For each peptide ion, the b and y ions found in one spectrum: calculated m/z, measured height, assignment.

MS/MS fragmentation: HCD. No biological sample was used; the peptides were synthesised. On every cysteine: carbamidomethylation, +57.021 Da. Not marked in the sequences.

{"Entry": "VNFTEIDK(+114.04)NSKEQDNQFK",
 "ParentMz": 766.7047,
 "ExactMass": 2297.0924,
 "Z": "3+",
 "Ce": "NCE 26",
 "data": [[147.113,30,"y1"],[214.119,480,"b2"],[294.181,20,"y2"],[361.187,120,"b3"],[462.235,20,"b4"],[536.283,90,"y4"],[562.273,30,"y9 2+"],[591.277,30,"b5"],[619.294,50,"y10 2+"],[651.310,30,"y5"],[704.361,20,"b6"],[740.363,140,"y11 2+"],[760.373,20,"b12 2+"],[779.368,30,"y6"],[797.876,310,"y12 2+"],[854.418,350,"y13 2+"],[908.411,70,"y7"],[918.940,589,"y14 2+"],[969.464,919,"y15 2+"],[1036.506,20,"y8"],[1042.998,999,"y16 2+"],[1100.019,270,"y17 2+"],[1123.538,20,"y9"],[1237.581,40,"y10"]]}

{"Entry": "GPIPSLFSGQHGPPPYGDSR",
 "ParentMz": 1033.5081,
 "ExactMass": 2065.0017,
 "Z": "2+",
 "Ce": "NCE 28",
 "data": [[155.081,50,"b2"],[175.119,20,"y1"],[262.151,200,"y2"],[268.166,10,"b3"],[565.334,20,"b6"],[694.315,20,"y6"],[712.403,20,"b7"],[791.368,40,"y7"],[799.435,10,"b8"],[807.887,30,"y15 2+"],[888.421,170,"y8"],[899.929,999,"y17 2+"],[945.442,200,"y9"],[946.452,60,"b19 2+"],[956.471,50,"y18 2+"],[984.515,10,"b10"],[1082.501,70,"y10"],[1121.574,110,"b11"],[1178.595,100,"b12"],[1267.581,40,"y12"],[1354.613,70,"y13"],[1501.682,40,"y14"],[1804.865,30,"b18"]]}

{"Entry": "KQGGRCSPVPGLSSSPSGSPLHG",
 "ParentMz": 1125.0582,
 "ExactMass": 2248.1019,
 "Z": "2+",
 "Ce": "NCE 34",
 "data": [[213.098,880,"y2"],[326.182,71,"y3"],[423.235,404,"y4"],[510.267,95,"y5"],[527.305,48,"b5"],[567.289,71,"y6"],[654.321,48,"y7"],[751.373,238,"y8"],[774.368,48,"b7"],[838.405,95,"y9"],[913.944,71,"b19 2+"],[925.437,143,"y10"],[970.489,428,"b9"],[996.981,24,"y21 2+"],[1012.469,95,"y11"],[1019.013,71,"b21 2+"],[1061.011,48,"y22 2+"],[1067.542,48,"b10"],[1087.542,262,"b22 2+"],[1125.553,999,"y12"],[1237.647,48,"b12"],[1279.628,214,"y14"]]}